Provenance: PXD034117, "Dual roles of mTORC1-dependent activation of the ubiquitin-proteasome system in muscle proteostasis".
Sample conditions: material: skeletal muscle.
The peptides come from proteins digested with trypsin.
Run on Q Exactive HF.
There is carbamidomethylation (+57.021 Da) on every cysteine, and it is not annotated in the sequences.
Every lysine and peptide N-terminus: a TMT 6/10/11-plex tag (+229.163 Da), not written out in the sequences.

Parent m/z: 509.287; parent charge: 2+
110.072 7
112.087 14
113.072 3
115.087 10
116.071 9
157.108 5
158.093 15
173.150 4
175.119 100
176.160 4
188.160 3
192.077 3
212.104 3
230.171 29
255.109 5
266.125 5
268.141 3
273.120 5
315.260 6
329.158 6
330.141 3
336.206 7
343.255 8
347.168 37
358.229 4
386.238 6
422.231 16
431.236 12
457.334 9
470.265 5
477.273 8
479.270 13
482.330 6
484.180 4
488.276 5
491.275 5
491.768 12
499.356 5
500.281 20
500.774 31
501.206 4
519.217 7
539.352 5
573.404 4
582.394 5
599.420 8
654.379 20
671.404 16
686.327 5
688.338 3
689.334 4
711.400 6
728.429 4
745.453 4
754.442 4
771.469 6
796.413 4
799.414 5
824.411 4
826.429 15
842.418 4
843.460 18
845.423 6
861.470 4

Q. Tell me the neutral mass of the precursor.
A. 1016.559 Da = 2 × (m/z − 1.00728).

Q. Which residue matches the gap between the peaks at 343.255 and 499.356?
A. The gap is 156.101, which matches arginine (R), residue mass 156.101.

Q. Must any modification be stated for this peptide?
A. No.

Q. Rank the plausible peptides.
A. LRGDGDR (98%)

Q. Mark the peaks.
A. 175.119 (y1+); 347.168 (y3+); 519.217 (y5+); 343.255 (b1+); 499.356 (b2+); 671.404 (b4+); 336.206 (b4++); 728.429 (b5+); 843.460 (b6+); 422.231 (b6++); 157.108 (y1-H2O+); 158.093 (y1-NH3+); 273.120 (y2-NH3+); 329.158 (y3-H2O+); 330.141 (y3-NH3+); 501.206 (y5-H2O+); 482.330 (b2-NH3+); 539.352 (b3-NH3+); 654.379 (b4-NH3+); 711.400 (b5-NH3+); 826.429 (b6-NH3+); 315.260 (a1+); 500.281 (prec-H2O++); 500.774 (prec-NH3++); 112.087 (Imm-R-NH3); 230.171 (whole tag)